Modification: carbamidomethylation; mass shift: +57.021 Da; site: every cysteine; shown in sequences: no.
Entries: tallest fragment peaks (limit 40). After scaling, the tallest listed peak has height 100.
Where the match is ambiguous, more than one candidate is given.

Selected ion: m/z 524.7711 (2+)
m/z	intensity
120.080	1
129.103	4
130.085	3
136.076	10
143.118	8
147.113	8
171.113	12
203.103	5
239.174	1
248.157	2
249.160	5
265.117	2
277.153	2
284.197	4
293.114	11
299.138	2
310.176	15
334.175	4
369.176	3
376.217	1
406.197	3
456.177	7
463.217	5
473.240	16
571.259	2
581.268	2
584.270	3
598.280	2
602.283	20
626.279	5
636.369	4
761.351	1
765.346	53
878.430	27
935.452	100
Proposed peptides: {"LGLYEYYK": "99%"}
Mods: none
Chemical formula: C52H73N9O14
Mass error: -0.0 ppm
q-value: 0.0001
Neutral mass: 1047.528 Da
Assigned peaks:
- 147.113: y1
- 310.176: y2
- 473.240: y3
- 602.283: y4
- 765.346: y5
- 878.430: y6
- 935.452: y7
- 171.113: b2
- 284.197: b3
- 129.103: y1-18
- 130.085: y1-17
- 584.270: y4-18
- 143.118: a2
- 249.160: internal LY-28
- 265.117: internal YE-28
- 277.153: internal LY
- 293.114: internal YE
- 334.175: internal GLY
- 406.197: internal LYE
- 456.177: internal YEY
- 463.217: internal GLYE
- 136.076: imm(Y)

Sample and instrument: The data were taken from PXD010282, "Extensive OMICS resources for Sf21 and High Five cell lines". Organisms in this study: Spodoptera frugiperda and Trichoplusia ni. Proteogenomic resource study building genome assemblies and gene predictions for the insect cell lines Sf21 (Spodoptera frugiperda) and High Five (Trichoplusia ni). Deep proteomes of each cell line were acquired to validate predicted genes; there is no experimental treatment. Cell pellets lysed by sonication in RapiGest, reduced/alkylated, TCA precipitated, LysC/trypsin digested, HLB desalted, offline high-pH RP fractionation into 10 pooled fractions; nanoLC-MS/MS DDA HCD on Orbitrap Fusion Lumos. Sample details: strain: High Five; material: cells; extract: tryptic peptides, high pH reversed-phase prefractionated; method: MaxQuant Andromeda peak list, HCD FTMS. The peptides result from digestion with trypsin. The peak lists were processed by MaxQuant, which moves fragments of known charge to their 1+ m/z.